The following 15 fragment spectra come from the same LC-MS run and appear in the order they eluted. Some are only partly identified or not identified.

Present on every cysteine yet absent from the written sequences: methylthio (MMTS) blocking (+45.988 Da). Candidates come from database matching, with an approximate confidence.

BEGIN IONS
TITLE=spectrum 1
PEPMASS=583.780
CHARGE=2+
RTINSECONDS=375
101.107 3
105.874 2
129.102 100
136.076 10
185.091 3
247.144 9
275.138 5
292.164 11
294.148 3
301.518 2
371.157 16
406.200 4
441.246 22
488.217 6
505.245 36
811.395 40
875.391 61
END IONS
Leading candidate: KYPSADPNM(+15.99)K, probability 0.90
Chemical formula: C50H79N13O17S | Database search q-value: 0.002
Peaks accounted for:
| m/z | ion |
|---|---|
| 101.107 | a1 |
| 129.102 | y1-H2O |
| 136.076 | Y immonium |
| 185.091 | int. PS |
| 275.138 | b2-NH3 |
| 292.164 | b2 |
| 294.148 | y2 |
| 371.157 | int. PSAD |
| 441.246 | y4-CH4SO |
| 488.217 | y4-NH3 |
| 505.245 | y4 |
| 811.395 | y8-CH4SO |
| 875.391 | y8 |

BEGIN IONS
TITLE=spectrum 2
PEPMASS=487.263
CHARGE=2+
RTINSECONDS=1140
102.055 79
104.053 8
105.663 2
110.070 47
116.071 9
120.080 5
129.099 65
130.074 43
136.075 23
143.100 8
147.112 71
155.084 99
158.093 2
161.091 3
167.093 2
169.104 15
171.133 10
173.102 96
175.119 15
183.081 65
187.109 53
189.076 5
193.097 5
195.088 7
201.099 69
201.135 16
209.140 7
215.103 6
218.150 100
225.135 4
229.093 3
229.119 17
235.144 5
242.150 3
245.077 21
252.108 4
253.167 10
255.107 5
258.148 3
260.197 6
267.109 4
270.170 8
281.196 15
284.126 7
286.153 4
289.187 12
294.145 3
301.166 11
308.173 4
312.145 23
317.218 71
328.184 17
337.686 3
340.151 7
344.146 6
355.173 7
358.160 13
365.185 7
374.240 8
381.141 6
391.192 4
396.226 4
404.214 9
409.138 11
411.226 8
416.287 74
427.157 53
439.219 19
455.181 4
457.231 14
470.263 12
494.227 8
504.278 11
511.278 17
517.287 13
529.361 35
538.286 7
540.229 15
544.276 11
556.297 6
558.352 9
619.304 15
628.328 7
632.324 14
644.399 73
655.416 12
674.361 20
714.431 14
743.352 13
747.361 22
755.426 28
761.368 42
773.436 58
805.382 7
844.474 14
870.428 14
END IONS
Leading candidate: EAEDIVVAK, probability 0.99
Chemical formula: C42H72N10O16 | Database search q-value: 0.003 | From protein: protein disulfide-isomerase (EOD39_11832, A0A444UMM9) | Position in protein: 345-353
Peaks accounted for:
| m/z | ion |
|---|---|
| 102.055 | a1 |
| 147.112 | y1 |
| 218.150 | y2 |
| 317.218 | y3 |
| 328.184 | int. DIV |
| 340.151 | int. EDI-H2O |
| 358.160 | int. EDI |
| 416.287 | y4 |
| 457.231 | int. EDIV |
| 529.361 | y5 |
| 540.229 | b5-H2O |
| 644.399 | y6 |
| 755.426 | y7-H2O |
| 773.436 | y7 |
| 844.474 | y8 |

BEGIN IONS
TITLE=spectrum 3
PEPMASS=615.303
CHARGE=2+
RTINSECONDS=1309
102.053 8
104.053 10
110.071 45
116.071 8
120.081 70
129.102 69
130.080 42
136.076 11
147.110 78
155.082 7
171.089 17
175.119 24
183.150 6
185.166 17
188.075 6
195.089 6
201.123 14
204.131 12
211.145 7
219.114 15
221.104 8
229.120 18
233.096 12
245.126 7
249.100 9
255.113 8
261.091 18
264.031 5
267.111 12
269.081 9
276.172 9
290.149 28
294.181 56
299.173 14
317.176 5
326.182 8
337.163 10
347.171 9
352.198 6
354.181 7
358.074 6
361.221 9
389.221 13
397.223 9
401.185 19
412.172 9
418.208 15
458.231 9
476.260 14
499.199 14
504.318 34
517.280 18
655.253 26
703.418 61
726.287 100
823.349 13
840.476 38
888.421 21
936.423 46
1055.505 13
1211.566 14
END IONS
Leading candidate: MEEHGAAPIFK, probability 0.99
Chemical formula: C55H84N14O16S | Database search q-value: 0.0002 | From protein: Hydroxysteroid dehydrogenase-like protein 2 (hsdl2, A0AAD8LVH7) | Position in protein: 285-295
Peaks accounted for:
| m/z | ion |
|---|---|
| 104.053 | M immonium |
| 110.071 | H immonium |
| 120.081 | F immonium |
| 129.102 | y1-H2O |
| 183.150 | int. PI-CO |
| 195.089 | int. HG |
| 211.145 | int. PI |
| 233.096 | a2 |
| 249.100 | int. EH-H2O |
| 261.091 | b2 |
| 267.111 | int. EH |
| 276.172 | y2-H2O |
| 294.181 | y2 |
| 337.163 | int. HGAA |
| 412.172 | b8^2 |
| 476.260 | y9-H2O^2 |
| 504.318 | y4 |
| 655.253 | b6 |
| 703.418 | y7 |
| 726.287 | b7 |
| 823.349 | b8 |
| 840.476 | y8 |
| 936.423 | b9 |

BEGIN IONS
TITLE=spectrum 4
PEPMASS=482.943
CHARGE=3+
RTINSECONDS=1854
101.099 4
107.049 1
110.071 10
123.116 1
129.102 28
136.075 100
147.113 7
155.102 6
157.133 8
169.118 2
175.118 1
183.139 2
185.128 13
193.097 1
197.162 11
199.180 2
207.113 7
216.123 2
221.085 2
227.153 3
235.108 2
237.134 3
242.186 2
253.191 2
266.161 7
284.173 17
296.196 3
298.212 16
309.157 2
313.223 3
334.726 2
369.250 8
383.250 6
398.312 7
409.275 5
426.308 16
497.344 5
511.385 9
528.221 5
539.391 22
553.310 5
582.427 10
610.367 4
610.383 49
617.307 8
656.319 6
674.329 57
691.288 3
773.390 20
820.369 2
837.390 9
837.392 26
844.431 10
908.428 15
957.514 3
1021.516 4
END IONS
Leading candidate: KIALLAYGSM(+15.99)VHK, probability 0.99
Chemical formula: C66H111N17O17S | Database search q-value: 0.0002
Peaks accounted for:
| m/z | ion |
|---|---|
| 110.071 | H immonium |
| 129.102 | y1-H2O |
| 136.075 | Y immonium |
| 147.113 | y1 |
| 157.133 | int. IA-CO |
| 185.128 | int. IA |
| 207.113 | int. AY-CO |
| 235.108 | int. AY |
| 237.134 | int. VH |
| 242.186 | b2 |
| 266.161 | y2-H2O |
| 284.173 | y2 |
| 296.196 | b3-NH3 |
| 298.212 | int. IAL |
| 309.157 | y5^2 |
| 313.223 | b3 |
| 369.250 | int. ALLA |
| 398.312 | a4 |
| 426.308 | b4 |
| 539.391 | b5 |
| 553.310 | y5-CH4SO |
| 617.307 | y5 |
| 656.319 | y6-H2O |
| 674.329 | y6 |
| 773.390 | y7-CH4SO |
| 820.369 | y7-NH3 |
| 837.392 | y7 |
| 844.431 | y8-CH4SO |
| 908.428 | y8 |
| 957.514 | y9-CH4SO |
| 1021.516 | y9 |

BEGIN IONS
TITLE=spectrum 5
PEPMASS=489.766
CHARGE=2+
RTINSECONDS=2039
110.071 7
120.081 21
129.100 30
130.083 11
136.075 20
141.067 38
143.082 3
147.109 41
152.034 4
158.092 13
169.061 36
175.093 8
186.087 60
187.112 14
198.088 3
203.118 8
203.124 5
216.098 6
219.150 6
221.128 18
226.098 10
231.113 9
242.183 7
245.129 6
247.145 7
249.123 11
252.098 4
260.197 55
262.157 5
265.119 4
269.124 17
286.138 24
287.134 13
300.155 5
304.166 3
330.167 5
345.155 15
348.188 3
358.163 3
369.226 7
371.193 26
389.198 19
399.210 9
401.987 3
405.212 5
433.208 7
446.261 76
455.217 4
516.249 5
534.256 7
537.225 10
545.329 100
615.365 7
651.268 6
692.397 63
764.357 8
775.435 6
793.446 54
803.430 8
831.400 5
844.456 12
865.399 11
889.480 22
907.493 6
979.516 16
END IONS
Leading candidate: ANTFVGELK, probability 0.99
Chemical formula: C44H71N11O14 | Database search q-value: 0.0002
Peaks accounted for:
| m/z | ion |
|---|---|
| 120.081 | F immonium |
| 158.092 | a2 |
| 169.061 | b2-NH3 |
| 186.087 | b2 |
| 198.088 | int. NT-H2O |
| 216.098 | int. NT |
| 219.150 | int. FV-CO |
| 221.128 | int. TF-CO |
| 231.113 | int. TF-H2O |
| 247.145 | int. FV |
| 249.123 | int. TF |
| 260.197 | y2 |
| 269.124 | b3-H2O |
| 286.138 | int. VGE |
| 287.134 | b3 |
| 300.155 | int. GEL |
| 304.166 | int. FVG |
| 405.212 | int. TFVG |
| 433.208 | int. FVGE |
| 446.261 | y4 |
| 516.249 | b5-NH3 |
| 545.329 | y5 |
| 692.397 | y6 |
| 775.435 | y7-H2O |
| 793.446 | y7 |
| 889.480 | y8-H2O |
| 907.493 | y8 |

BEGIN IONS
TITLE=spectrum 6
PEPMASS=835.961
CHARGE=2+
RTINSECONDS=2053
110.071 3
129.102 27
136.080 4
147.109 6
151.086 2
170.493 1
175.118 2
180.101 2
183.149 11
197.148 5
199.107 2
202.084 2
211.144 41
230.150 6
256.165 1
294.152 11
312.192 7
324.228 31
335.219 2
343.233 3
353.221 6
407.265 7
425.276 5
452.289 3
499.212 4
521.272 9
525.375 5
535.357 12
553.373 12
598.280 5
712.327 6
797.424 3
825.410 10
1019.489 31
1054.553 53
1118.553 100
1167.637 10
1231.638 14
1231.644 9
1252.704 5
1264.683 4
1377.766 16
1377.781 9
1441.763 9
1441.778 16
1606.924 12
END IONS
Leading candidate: KTPLLPDSAQVNIM(+15.99)K, probability 0.45; or KTPILPDSAQVNIM(+15.99)K, probability 0.45
I/L variants: identical fragment masses.
Peaks accounted for for the first candidate:
| m/z | ion |
|---|---|
| 129.102 | y1-H2O |
| 230.150 | b2 |
| 294.152 | y2 |
| 312.192 | int. TPL |
| 324.228 | int. PLL |
| 343.233 | y3-CH4SO |
| 425.276 | int. TPLL |
| 499.212 | int. PDSAQ |
| 521.272 | y4 |
| 525.375 | a5 |
| 535.357 | b5-H2O |
| 553.373 | b5 |
| 598.280 | int. PDSAQV |
| 1054.553 | y10-CH4SO |
| 1118.553 | y10 |
| 1167.637 | y11-CH4SO |
| 1231.638 | y11 |
| 1264.683 | b12 |
| 1377.781 | b13 |
| 1441.778 | y13 |

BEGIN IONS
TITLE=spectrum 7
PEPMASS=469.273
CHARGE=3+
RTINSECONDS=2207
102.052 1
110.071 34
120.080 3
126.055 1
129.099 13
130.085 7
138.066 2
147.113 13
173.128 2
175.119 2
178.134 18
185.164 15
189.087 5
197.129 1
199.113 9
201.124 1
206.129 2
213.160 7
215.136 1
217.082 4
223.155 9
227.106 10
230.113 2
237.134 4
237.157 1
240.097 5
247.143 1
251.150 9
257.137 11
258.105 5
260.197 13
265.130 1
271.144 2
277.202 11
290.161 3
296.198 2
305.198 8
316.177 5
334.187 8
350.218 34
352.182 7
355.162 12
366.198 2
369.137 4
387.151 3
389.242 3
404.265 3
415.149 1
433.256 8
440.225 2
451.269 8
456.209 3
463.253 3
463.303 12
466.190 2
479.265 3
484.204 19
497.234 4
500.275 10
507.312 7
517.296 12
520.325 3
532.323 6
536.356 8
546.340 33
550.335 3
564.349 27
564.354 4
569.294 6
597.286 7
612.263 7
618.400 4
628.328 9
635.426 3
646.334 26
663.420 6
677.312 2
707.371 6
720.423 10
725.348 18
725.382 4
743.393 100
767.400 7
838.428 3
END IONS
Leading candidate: LVHITVPEQELK, probability 0.99
Chemical formula: C64H108N16O19 | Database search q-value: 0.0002 | From protein: Vitellogenin (EOD39_13742, A0A662YPA3) | Position in protein: 227-238
Peaks accounted for:
| m/z | ion |
|---|---|
| 110.071 | H immonium |
| 130.085 | y1-NH3 |
| 147.113 | y1 |
| 173.128 | int. TV-CO |
| 185.164 | a2 |
| 197.129 | int. VP |
| 201.124 | int. TV |
| 213.160 | b2 |
| 223.155 | int. HI-CO |
| 237.134 | int. VH |
| 251.150 | int. HI |
| 260.197 | y2 |
| 350.218 | b3 |
| 355.162 | int. PEQ |
| 387.151 | int. EQE |
| 389.242 | y3 |
| 451.269 | int. VHIT |
| 463.253 | y8-H2O^2 |
| 463.303 | b4 |
| 484.204 | int. PEQE |
| 500.275 | y4-NH3 |
| 517.296 | y4 |
| 536.356 | a5 |
| 546.340 | b5-H2O |
| 564.349 | b5 |
| 597.286 | int. PEQEL |
| 628.328 | y5-H2O |
| 635.426 | a6 |
| 646.334 | y5 |
| 663.420 | b6 |
| 725.382 | y6-H2O |
| 743.393 | y6 |

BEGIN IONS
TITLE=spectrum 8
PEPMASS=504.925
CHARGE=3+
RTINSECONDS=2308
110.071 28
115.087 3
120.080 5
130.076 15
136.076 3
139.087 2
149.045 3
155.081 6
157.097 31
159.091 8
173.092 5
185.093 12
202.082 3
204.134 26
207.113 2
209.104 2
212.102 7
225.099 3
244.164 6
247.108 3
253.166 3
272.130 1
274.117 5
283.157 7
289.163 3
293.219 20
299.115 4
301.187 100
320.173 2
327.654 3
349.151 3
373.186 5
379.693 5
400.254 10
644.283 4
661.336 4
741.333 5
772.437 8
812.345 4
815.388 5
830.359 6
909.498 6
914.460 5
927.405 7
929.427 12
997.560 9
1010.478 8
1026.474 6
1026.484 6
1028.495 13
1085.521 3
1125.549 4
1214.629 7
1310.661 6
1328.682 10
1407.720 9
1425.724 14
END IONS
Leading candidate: SPNSFAHSWVVPGK, probability 0.99
Chemical formula: C70H101N19O19 | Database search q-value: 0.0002 | From protein: Vitellogenin (EOD39_13742, A0A662YPA3) | Position in protein: 1421-1434
Peaks accounted for:
| m/z | ion |
|---|---|
| 110.071 | H immonium |
| 120.080 | F immonium |
| 155.081 | int. PG |
| 157.097 | a2 |
| 159.091 | W immonium |
| 185.093 | b2 |
| 202.082 | int. NS |
| 204.134 | y2 |
| 209.104 | int. AH |
| 212.102 | int. PN |
| 225.099 | int. HS |
| 274.117 | int. SW |
| 301.187 | y3 |
| 349.151 | int. NSF |
| 373.186 | int. SWV |
| 400.254 | y4 |
| 741.333 | b7 |
| 772.437 | y7 |
| 909.498 | y8 |
| 1214.629 | y11 |
| 1310.661 | y12-H2O |
| 1328.682 | y12 |
| 1407.720 | y13-H2O |
| 1425.724 | y13 |

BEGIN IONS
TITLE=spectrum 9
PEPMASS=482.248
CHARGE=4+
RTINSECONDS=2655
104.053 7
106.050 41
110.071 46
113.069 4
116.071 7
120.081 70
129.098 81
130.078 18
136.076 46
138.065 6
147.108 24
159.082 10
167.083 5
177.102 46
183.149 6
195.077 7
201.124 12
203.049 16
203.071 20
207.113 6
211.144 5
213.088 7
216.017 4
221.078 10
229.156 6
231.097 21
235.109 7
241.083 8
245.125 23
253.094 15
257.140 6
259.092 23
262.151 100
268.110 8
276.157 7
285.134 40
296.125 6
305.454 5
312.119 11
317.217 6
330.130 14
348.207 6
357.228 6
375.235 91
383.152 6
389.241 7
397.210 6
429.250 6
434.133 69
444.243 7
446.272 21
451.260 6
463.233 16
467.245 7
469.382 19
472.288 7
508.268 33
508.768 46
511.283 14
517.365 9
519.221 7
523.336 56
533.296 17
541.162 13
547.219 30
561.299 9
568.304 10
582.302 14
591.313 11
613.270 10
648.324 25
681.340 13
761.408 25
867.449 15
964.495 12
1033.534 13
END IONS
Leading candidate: EEALKPLHDFANDAISR, probability 0.90
Chemical formula: C84H132N24O28 | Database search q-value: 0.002
Peaks accounted for:
| m/z | ion |
|---|---|
| 110.071 | H immonium |
| 120.081 | F immonium |
| 231.097 | a2 |
| 241.083 | b2-H2O |
| 245.125 | y2-NH3 |
| 259.092 | b2 |
| 262.151 | y2 |
| 312.119 | b3-H2O |
| 330.130 | b3 |
| 357.228 | y3-H2O |
| 375.235 | y3 |
| 429.250 | y4-NH3 |
| 446.272 | y4 |
| 463.233 | int. PLHD |
| 508.268 | b9-H2O^2 |
| 561.299 | y5 |
| 681.340 | int. PLHDFA |
| 1033.534 | b9 |

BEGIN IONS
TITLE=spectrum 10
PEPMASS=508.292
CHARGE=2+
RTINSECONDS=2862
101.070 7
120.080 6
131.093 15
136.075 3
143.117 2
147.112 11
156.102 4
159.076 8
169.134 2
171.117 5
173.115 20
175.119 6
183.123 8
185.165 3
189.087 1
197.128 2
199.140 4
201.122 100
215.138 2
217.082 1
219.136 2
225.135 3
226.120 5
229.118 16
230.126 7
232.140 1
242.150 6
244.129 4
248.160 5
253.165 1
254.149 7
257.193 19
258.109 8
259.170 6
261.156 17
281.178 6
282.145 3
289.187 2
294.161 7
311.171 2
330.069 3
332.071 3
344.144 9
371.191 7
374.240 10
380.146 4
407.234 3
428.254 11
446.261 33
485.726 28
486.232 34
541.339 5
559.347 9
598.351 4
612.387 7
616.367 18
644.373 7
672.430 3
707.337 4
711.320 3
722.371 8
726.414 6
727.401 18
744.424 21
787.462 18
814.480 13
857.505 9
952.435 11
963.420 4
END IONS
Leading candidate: ASLQELLNK, probability 0.99
Chemical formula: C44H78N12O15 | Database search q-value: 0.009 | From protein: 40S ribosomal protein S25 (RPS25, A0AAD8CQY9) | Position in protein: 86-94
Peaks accounted for:
| m/z | ion |
|---|---|
| 101.070 | Q immonium |
| 147.112 | y1 |
| 159.076 | b2 |
| 244.129 | y2-NH3 |
| 254.149 | b3-H2O |
| 261.156 | y2 |
| 371.191 | int. LQE |
| 374.240 | y3 |
| 598.351 | y5-H2O |
| 616.367 | y5 |
| 726.414 | y6-H2O |
| 727.401 | y6-NH3 |
| 744.424 | y6 |
| 857.505 | y7 |
Probably co-isolated: DIDILPTTK [z=2] - b2 229.118, y2 248.160, b3 344.144, y4 446.261, y5 559.347, y6 672.430

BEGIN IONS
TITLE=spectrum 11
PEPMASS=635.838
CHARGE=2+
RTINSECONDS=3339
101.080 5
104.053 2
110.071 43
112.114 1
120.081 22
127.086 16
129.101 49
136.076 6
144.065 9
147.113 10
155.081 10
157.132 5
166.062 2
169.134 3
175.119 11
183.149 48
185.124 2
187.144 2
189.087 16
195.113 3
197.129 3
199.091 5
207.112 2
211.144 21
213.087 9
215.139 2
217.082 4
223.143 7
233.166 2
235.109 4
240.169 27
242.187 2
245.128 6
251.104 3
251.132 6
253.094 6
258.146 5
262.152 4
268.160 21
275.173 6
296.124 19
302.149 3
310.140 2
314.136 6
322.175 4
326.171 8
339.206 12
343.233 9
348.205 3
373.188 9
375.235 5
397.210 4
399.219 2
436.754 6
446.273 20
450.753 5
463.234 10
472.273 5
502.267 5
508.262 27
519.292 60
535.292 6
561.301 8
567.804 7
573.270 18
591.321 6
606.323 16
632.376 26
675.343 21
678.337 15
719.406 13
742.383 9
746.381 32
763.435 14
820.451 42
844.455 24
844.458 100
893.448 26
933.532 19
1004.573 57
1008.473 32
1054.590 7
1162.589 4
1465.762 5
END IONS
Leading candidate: DTPLPDIPFQK, probability 0.99
Chemical formula: C59H91N13O18 | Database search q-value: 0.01
Peaks accounted for:
| m/z | ion |
|---|---|
| 120.081 | F immonium |
| 129.101 | y1-H2O |
| 147.113 | y1 |
| 189.087 | a2 |
| 217.082 | b2 |
| 258.146 | y2-NH3 |
| 275.173 | y2 |
| 296.124 | b3-H2O |
| 314.136 | b3 |
| 502.267 | y4-NH3 |
| 519.292 | y4 |
| 632.376 | y5 |
| 844.455 | y7 |
| 1054.590 | y9 |

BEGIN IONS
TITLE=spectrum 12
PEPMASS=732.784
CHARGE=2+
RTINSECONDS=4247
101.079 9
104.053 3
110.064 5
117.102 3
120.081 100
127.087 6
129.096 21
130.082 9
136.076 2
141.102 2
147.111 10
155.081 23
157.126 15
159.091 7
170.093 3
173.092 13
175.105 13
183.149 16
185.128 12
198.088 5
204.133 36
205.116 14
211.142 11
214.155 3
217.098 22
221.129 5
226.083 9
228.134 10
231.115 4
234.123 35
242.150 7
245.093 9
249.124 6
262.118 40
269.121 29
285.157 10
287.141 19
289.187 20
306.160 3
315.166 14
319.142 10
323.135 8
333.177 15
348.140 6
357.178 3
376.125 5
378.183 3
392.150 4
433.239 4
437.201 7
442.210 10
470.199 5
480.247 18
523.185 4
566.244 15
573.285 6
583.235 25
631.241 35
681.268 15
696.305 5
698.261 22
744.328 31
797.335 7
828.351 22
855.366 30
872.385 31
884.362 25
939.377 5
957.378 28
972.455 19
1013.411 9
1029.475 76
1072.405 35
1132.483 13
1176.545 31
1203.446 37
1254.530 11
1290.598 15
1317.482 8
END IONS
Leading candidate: FNMDEFDEMMR, probability 0.99
Chemical formula: C61H89N15O21S3 | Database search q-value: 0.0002 | From protein: 60S ribosomal protein L10 (EOD39_12331, A0A444ULG9) | Position in protein: 169-179
Peaks accounted for:
| m/z | ion |
|---|---|
| 104.053 | M immonium |
| 120.081 | F immonium |
| 234.123 | a2 |
| 245.093 | b2-NH3 |
| 262.118 | b2 |
| 306.160 | y2 |
| 437.201 | y3 |
| 523.185 | int. MDEF |
| 566.244 | y4 |
| 681.268 | y5 |
| 939.377 | y7-H2O |
| 957.378 | y7 |
| 1072.405 | y8 |
| 1203.446 | y9 |
| 1317.482 | y10 |

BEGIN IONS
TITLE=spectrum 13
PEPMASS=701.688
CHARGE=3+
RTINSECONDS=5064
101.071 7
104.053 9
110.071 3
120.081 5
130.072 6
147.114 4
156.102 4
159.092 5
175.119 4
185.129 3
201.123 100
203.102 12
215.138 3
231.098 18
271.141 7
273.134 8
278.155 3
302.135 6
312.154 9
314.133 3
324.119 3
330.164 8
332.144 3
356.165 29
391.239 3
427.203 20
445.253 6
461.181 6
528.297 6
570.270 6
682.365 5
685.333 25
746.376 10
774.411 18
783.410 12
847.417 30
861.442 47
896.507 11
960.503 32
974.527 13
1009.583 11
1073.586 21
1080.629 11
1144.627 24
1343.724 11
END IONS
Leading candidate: DITETEAAQALLTAM(+15.99)HLMK, probability 0.99
Chemical formula: C89H151N23O31S2 | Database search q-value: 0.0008
Peaks accounted for:
| m/z | ion |
|---|---|
| 101.071 | Q immonium |
| 104.053 | M immonium |
| 110.071 | H immonium |
| 147.114 | y1 |
| 185.129 | int. AL |
| 201.123 | a2 |
| 203.102 | int. TE-CO |
| 215.138 | int. IT |
| 231.098 | int. TE |
| 271.141 | int. AAQ |
| 278.155 | y2 |
| 302.135 | int. TEA |
| 312.154 | b3-H2O |
| 330.164 | b3 |
| 332.144 | int. TET |
| 391.239 | y3 |
| 528.297 | y4 |
| 746.376 | y6 |
| 847.417 | y7 |
| 896.507 | y8-CH4SO |
| 960.503 | y8 |
| 1073.586 | y9 |
| 1080.629 | y10-CH4SO |
| 1144.627 | y10 |
| 1343.724 | y12 |

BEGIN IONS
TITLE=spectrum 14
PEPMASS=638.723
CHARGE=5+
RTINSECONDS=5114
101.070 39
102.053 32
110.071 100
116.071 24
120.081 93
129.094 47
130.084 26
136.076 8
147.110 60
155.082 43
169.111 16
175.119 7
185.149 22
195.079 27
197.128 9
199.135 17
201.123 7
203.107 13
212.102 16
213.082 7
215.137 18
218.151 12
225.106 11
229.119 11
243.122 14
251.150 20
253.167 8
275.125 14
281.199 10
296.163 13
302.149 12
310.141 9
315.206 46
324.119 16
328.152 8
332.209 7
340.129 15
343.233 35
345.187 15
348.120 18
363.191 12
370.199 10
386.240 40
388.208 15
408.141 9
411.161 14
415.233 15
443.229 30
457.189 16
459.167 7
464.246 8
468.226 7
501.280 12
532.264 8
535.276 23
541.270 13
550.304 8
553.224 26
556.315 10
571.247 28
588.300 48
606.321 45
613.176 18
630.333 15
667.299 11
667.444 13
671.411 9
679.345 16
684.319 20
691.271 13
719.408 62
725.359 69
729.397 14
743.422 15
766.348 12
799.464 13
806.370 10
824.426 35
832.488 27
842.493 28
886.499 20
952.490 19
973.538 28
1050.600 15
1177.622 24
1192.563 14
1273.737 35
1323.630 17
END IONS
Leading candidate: NPETEIVEILHHLVQNNQEQVHSDAPAK, probability 0.90
Chemical formula: C137H217N41O47 | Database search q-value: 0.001
Peaks accounted for:
| m/z | ion |
|---|---|
| 101.070 | Q immonium |
| 110.071 | H immonium |
| 130.084 | y1-NH3 |
| 195.079 | b2-NH3 |
| 201.123 | y2-NH3 |
| 212.102 | b2 |
| 218.151 | y2 |
| 310.141 | int. PET-H2O |
| 315.206 | y3 |
| 324.119 | b3-NH3 |
| 328.152 | int. PET |
| 386.240 | y4 |
| 388.208 | int. LHH |
| 411.161 | int. HSDA |
| 468.226 | y9-NH3^2 |
| 532.264 | y10-H2O^2 |
| 541.270 | y10^2 |
| 553.224 | b5-H2O |
| 588.300 | y6 |
| 667.299 | b6-NH3 |
| 684.319 | b6 |
| 725.359 | y7 |
| 824.426 | y8 |
| 952.490 | y9 |
| 1192.563 | y11-NH3 |
| 1323.630 | y12 |

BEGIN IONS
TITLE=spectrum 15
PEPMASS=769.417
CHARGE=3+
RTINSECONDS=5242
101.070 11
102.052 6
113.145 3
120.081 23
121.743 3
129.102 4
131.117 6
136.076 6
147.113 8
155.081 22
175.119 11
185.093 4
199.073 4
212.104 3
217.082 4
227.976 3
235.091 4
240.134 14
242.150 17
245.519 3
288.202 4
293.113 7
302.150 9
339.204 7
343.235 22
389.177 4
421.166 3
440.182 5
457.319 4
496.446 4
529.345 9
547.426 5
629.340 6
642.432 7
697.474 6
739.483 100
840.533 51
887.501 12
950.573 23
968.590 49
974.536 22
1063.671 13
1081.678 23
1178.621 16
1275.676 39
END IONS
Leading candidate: GSLQYEFASEILQTPIQLIR, probability 0.90
Chemical formula: C105H168N26O32 | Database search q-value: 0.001 | From protein: Vitellogenin (EOD39_12989, A0A662YPP2) | Position in protein: 279-298
Peaks accounted for:
| m/z | ion |
|---|---|
| 101.070 | Q immonium |
| 120.081 | F immonium |
| 136.076 | Y immonium |
| 175.119 | y1 |
| 199.073 | int. SE-H2O |
| 217.082 | int. SE |
| 240.134 | b3-H2O |
| 242.150 | int. LQ |
| 288.202 | y2 |
| 293.113 | int. YE |
| 339.204 | int. PIQ |
| 440.182 | int. YEF |
| 529.345 | y4 |
| 642.432 | y5 |
| 739.483 | y6 |
| 840.533 | y7 |
| 950.573 | y8-H2O |
| 968.590 | y8 |
| 1063.671 | y9-H2O |
| 1081.678 | y9 |

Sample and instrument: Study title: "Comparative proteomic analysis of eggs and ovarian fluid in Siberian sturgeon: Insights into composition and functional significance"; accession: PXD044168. The biological material was derived from Acipenser baerii. Egg proteins extracted in urea/CHAPS lysis buffer; FASP digestion with TCEP/MMTS and trypsin; Evosep One 88 min gradient on C18 AQ column; Orbitrap Exploris 480 data-dependent acquisition, top 40, HCD NCE 30%. The peptides come from proteins digested with trypsin. Run on Orbitrap Exploris 480.